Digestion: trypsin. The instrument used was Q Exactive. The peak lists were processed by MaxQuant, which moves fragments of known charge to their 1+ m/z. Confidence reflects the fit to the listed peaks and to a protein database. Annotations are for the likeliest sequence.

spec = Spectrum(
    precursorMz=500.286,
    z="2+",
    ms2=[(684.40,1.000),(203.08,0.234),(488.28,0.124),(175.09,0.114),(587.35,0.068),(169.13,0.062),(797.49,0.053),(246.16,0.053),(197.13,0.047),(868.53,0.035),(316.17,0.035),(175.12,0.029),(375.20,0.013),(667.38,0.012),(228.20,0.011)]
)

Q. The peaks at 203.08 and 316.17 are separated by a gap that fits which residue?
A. The gap equals 113.09 and corresponds to leucine or isoleucine (L/I), which has a residue mass of 113.08.

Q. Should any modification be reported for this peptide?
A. No.

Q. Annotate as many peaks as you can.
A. 175.12 [y1 +R] | 246.16 [y2 +A] | 375.20 [y3 +E] | 488.28 [y4 +L] | 587.35 [y5 +V] | 684.40 [y6 +P] | 797.49 [y7 +I] | 868.53 [y8 +A] | 203.08 [b2 +MA] | 316.17 [b3 +I] | 667.38 [y6-NH3] | 175.09 [a2] | 169.13 [internal-PV-CO] | 197.13 [internal-PV]

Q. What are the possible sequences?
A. MAIPVLEAR 99%